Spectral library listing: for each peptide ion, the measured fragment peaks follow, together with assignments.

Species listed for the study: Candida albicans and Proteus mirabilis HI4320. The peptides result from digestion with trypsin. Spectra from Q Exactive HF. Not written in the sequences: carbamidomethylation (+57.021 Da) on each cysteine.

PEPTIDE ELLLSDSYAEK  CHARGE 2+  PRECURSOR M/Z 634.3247
BEGIN PEAKS
  120.081;13.7
  129.103;26.3 "y1-H2O"
  130.087;7.9 "y1-NH3"
  136.076;16.3 "Imm-Y"
  141.066;5.2
  147.113;15.0 "y1"
  158.093;4.7
  169.134;6.4
  170.118;4.1
  173.129;6.3 "int. LS-CO"
  175.119;12.1
  180.102;20.4
  183.149;9.3
  185.056;6.3 "int. SD-H2O"
  197.129;25.9
  199.181;17.3 "int. LL-CO"
  201.088;4.0 "int. AE"
  201.124;6.6 "int. LS"
  203.067;4.2 "int. SD"
  211.145;6.0
  215.139;100.0 "a2"
  215.964;3.8
  223.109;5.4 "int. SY-CO"
  225.124;14.7 "b2-H2O"
  227.176;8.3 "int. LL"
  231.062;3.7
  235.107;3.8 "int. YA"
  240.135;4.6
  243.134;52.7 "b2"
  251.104;4.7 "int. SY"
  258.145;13.0 "y2-H2O"
  261.127;5.0
  272.088;4.6 "int. SDS-H2O"
  276.156;11.8 "y2"
  290.097;6.9 "int. SDS"
  305.162;4.3
  310.213;4.7
  322.142;6.1 "int. SYA"
  322.187;43.5
  327.131;4.0
  338.209;8.1 "b3-H2O"
  347.193;22.3 "y3"
  348.120;5.7 "int. DSY-H2O"
  356.219;6.3 "b3"
  366.132;4.5 "int. DSY"
  385.100;4.3
  407.159;4.3
  435.152;6.0
  437.218;4.3
  440.286;4.4
  504.285;4.7
  506.189;4.7
  510.257;8.1 "y4"
  524.198;7.0
  597.290;20.4 "y5"
  631.285;6.0
  648.310;26.2
  649.302;16.0
  712.317;10.0 "y6"
  795.364;8.1
  799.347;39.8 "y7"
  866.412;4.6
  912.430;18.0 "y8"
  1025.511;7.2 "y9"
END PEAKS
How sure: very high

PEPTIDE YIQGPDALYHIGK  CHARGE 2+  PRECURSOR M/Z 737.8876
BEGIN PEAKS
  129.102;9.7 "y1-H2O"
  130.086;5.6 "y1-NH3"
  136.076;100.0 "Imm-Y"
  147.113;7.4 "y1"
  158.093;4.0 "int. QG-CO"
  168.077;6.1
  186.087;6.6 "int. QG"
  186.124;5.1 "y2-H2O"
  204.134;26.6 "y2"
  213.087;5.7 "int. PD"
  216.549;2.7
  223.156;13.3 "int. HI-CO"
  242.150;5.7 "int. IQ"
  249.160;89.6 "a2"
  251.150;18.1 "int. HI"
  266.113;6.9
  270.110;3.4 "int. GPD"
  273.134;5.2 "int. YH-CO"
  277.154;12.2 "b2"
  284.127;7.0
  301.129;14.2 "int. YH"
  317.218;19.6 "y3"
  326.183;3.4
  327.166;2.9
  335.134;2.6
  349.151;2.8
  380.154;4.3
  381.140;17.9
  397.206;2.8 "int. PDAL"
  405.213;5.6 "b3"
  414.214;19.4 "int. LYH"
  424.185;3.2
  426.233;3.1
  436.268;4.4 "y4-H2O"
  452.177;19.3
  454.278;33.8 "y4"
  485.250;4.4 "int. ALYH"
  527.300;2.9 "int. LYHI"
  564.275;3.4
  565.260;8.9
  598.332;4.7
  617.346;15.3 "y5"
  669.329;4.4
  697.333;9.5 "int. PDALYH"
  726.361;6.8
  727.349;7.1 "b7-H2O"
  728.326;4.3 "b7-NH3"
  730.425;10.2 "y6"
  754.351;15.2
  801.463;8.4 "y7"
  810.412;3.6
  837.398;4.5
  839.435;3.8
  864.397;3.3
  865.386;9.7
  867.435;13.1
  882.403;3.1
  916.487;2.9 "y8"
  978.470;4.7
  995.488;2.8
  1013.535;7.8 "y9"
  1070.558;14.9 "y10"
  1180.607;3.0 "y11-H2O"
  1181.597;7.6 "y11-NH3"
END PEAKS
How sure: very high

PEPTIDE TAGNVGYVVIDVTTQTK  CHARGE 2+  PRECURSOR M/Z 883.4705
BEGIN PEAKS
  120.081;27.2
  129.067;13.2
  129.102;64.7 "y1-H2O"
  130.065;16.7
  130.086;19.1 "y1-NH3"
  136.076;50.0 "Imm-Y"
  141.066;14.8
  141.102;15.7
  145.098;29.8 "a2"
  147.113;41.8 "y1"
  159.092;55.8
  169.061;32.1
  169.096;23.0
  171.112;14.2
  172.071;17.8
  173.093;41.4 "b2"
  175.119;30.4
  177.102;26.7
  186.088;51.7
  186.124;22.7
  198.086;12.9
  199.145;16.8
  205.097;26.1
  211.142;14.2
  214.119;16.8
  218.744;17.4
  228.098;20.3
  230.113;31.9 "b3"
  243.109;35.8 "int. AGN"
  244.109;22.1
  244.163;16.2
  248.160;42.5 "y2"
  255.146;12.9
  262.119;44.4
  299.136;22.8
  312.192;14.2
  320.160;20.3 "int. VGY"
  344.157;18.4 "b4"
  359.193;13.5 "y3-NH3"
  362.205;29.5 "int. YVV"
  411.168;17.2
  419.225;77.0 "int. VGYV"
  477.267;23.6 "y4"
  578.311;26.9 "y5"
  603.246;15.7
  605.304;20.8
  662.325;51.5
  673.308;24.6
  677.377;19.9 "y6"
  749.362;100.0
  774.255;14.8
  792.406;25.5 "y7"
  817.425;24.0
  862.449;60.7
  863.438;18.8
  888.446;24.6
  952.453;16.3
  975.526;39.2
  989.506;53.4
  1004.546;18.1 "y9"
  1054.514;22.1
  1088.563;37.5
  1152.566;15.2
  1323.712;17.4 "y12"
END PEAKS
How sure: very high

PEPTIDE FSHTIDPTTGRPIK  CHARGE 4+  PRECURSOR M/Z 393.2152
BEGIN PEAKS
  120.081;100.0 "Imm-F"
  122.071;2.7
  125.071;3.5
  129.102;9.1 "y1-H2O"
  130.086;17.6 "y1-NH3"
  135.101;2.4
  147.113;11.0 "y1"
  165.688;2.5
  169.133;4.2
  171.113;9.9 "int. PT-CO"
  175.120;4.0
  182.130;5.1
  183.113;5.1
  183.150;5.0 "int. PI-CO"
  185.092;3.4
  187.104;3.0
  187.144;7.8
  195.088;4.6
  197.103;8.7 "int. SH-CO"
  199.108;3.3 "int. PT"
  200.139;3.8
  208.072;5.6
  211.144;2.6 "int. PI"
  216.392;7.8
  219.150;3.1
  225.098;28.9 "int. SH"
  235.119;3.7
  239.114;5.3 "int. HT"
  255.146;2.8
  264.110;3.5
  308.136;4.5 "int. SHT-H2O"
  315.180;5.9 "int. TGR"
  326.146;8.7 "int. SHT"
  354.157;4.2 "b3-H2O"
  357.251;4.2 "y3"
  372.167;8.8 "b3"
  411.234;3.5
  416.223;3.6 "int. TTGR"
  442.278;4.0
  445.216;3.1
  449.218;3.2
  455.206;4.6 "b4-H2O"
  473.215;5.3 "b4"
  497.321;3.7
  513.284;2.8
  525.315;4.8
  543.328;5.9
  554.255;10.2
  555.266;3.0
  570.371;17.0 "y5"
  671.422;18.6 "y6"
  695.415;3.4
  772.470;18.1 "y7"
  782.449;4.9
  839.285;3.1
  1001.359;3.0
  1371.797;3.0
END PEAKS
How sure: very high

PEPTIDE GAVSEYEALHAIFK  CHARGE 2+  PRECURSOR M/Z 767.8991
BEGIN PEAKS
  120.081;99.5 "Imm-F"
  122.361;15.1
  129.102;54.5 "y1-H2O"
  130.087;38.0 "y1-NH3"
  136.076;94.1 "Imm-Y"
  142.815;18.0
  147.113;81.3 "y1"
  158.340;15.1
  163.486;17.2
  173.128;18.1
  175.120;31.8
  180.665;17.6
  183.113;49.0
  183.150;24.1
  187.108;39.8
  189.087;36.9
  209.103;34.4
  212.104;23.5
  217.081;40.9
  228.135;75.5 "b3"
  234.124;50.2
  256.091;20.7
  262.118;38.8
  274.103;20.3
  293.114;18.8
  294.181;85.3 "y2"
  297.156;20.6 "b4-H2O"
  304.176;32.3
  311.175;22.5
  322.187;100.0 "int. ALH"
  343.483;17.2
  364.153;21.9 "int. YEA"
  367.233;21.6
  375.205;30.6
  379.209;40.9
  393.225;45.6 "int. ALHA"
  395.226;35.8
  407.269;40.0 "y3"
  469.251;20.0
  478.304;53.0 "y4"
  506.305;22.3
  522.265;29.3
  586.307;19.8
  615.359;64.7 "y5"
  635.362;19.9
  669.886;19.9
  685.329;44.1
  686.345;25.1
  706.113;18.1
  747.790;18.5
  799.471;18.8 "y7"
  814.361;22.4
  901.400;49.2
  1014.478;23.5
  1091.578;27.1 "y9"
  1161.556;27.5
END PEAKS
How sure: very high